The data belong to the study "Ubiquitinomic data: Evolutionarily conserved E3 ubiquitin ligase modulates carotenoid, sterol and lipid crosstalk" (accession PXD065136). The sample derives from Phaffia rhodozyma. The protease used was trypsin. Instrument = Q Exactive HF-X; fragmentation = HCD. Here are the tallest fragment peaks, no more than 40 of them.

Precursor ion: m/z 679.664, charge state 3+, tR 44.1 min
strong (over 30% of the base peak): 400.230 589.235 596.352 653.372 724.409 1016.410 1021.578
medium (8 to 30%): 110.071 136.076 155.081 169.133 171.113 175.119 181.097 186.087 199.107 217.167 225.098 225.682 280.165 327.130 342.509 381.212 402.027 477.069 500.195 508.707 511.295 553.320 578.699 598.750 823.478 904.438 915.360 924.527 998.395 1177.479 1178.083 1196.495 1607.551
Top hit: HSSYNPNDTPTVAGPVPAGR
Confidence in the match: 0.99
Mods: none | Elemental formula: C87H133N27O30 | Monoisotopic mass: 2035.9712 Da | Share of listed intensity explained: 81% | Bonds covered: 11 of 19 | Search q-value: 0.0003 | Protein: Serine/threonine-protein phosphatase (A0A0F7SEQ1) | Residues: 26-45 | Organism: Phaffia rhodozyma | Neutral mass: 2035.970 Da
Ion assignments:
110.071 → H immonium
136.076 → Y immonium
155.081 → GP internal
171.113 → VA internal
175.119 → y1
181.097 → TP-H2O internal
199.107 → TP internal
225.098 → b2
327.130 → PND internal
400.230 → y4
500.195 → b9-NH3++
508.707 → b9++
511.295 → y11++
589.235 → b5
596.352 → y6
598.750 → b11-H2O++
653.372 → y7
724.409 → y8
823.478 → y9
915.360 → b8
924.527 → y10
998.395 → b9-H2O
1016.410 → b9
1021.578 → y11
1196.495 → b11-H2O